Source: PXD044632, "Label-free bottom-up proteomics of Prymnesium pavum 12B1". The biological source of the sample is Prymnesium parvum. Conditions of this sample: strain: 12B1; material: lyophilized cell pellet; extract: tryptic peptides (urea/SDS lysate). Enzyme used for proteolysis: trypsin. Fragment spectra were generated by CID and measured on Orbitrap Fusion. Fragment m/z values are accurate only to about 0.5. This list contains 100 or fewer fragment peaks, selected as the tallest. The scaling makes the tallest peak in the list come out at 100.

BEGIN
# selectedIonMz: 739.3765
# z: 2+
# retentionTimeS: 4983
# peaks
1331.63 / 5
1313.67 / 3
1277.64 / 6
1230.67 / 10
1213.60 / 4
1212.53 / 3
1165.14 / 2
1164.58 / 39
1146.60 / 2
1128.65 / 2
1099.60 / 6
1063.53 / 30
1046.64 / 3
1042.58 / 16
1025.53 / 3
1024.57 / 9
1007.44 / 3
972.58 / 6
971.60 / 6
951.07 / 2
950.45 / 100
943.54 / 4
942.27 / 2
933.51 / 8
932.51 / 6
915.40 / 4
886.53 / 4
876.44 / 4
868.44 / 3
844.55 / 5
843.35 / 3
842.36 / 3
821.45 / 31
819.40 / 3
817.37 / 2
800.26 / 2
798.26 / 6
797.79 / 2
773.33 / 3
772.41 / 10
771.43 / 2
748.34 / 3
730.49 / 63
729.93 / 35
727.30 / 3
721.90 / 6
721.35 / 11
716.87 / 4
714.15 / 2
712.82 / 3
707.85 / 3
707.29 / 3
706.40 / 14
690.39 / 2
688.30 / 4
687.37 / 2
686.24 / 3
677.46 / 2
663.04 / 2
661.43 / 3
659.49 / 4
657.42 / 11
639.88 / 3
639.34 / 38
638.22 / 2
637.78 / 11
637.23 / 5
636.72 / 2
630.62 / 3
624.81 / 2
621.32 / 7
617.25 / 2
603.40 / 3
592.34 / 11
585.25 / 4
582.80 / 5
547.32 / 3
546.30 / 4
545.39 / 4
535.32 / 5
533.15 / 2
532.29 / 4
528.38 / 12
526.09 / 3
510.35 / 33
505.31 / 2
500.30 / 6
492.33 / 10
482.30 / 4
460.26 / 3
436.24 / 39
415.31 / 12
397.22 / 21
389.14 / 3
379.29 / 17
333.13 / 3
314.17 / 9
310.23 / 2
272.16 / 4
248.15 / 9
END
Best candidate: SLLTIEDNGVGMTK, 0.99
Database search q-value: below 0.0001; Protein match: Histidine kinase/HSP90-like ATPase domain-containing protein (AB1Y20_002618, A0AB34JB56); Residues: 172-185; Protein's organism: Prymnesium parvum; Precursor neutral mass: 1476.738 Da
Annotated peaks: 248.15 = y2 | 314.17 = b3 | 379.29 = y3 | 397.22 = b4-H2O | 415.31 = b4 | 436.24 = y4 | 500.30 = a5 | 510.35 = b5-H2O | 528.38 = b5 | 535.32 = y5 | 592.34 = y6 | 639.34 = y12^2 or b6-H2O | 657.42 = b6 | 688.30 = y7-H2O | 706.40 = y7 | 707.29 = y7 isotope | 730.49 = precursor-H2O^2 | 772.41 = b7 | 773.33 = b7 isotope | 821.45 = y8 | 868.44 = b8-H2O | 886.53 = b8 | 932.51 = y9-H2O | 933.51 = y9-NH3 | 943.54 = b9 | 950.45 = y9 | 1024.57 = b10-H2O | 1042.58 = b10 | 1063.53 = y10 | 1099.60 = b11 | 1146.60 = y11-H2O | 1164.58 = y11 | 1212.53 = b12-H2O | 1213.60 = b12-NH3 | 1230.67 = b12 | 1277.64 = y12 | 1313.67 = b13-H2O | 1331.63 = b13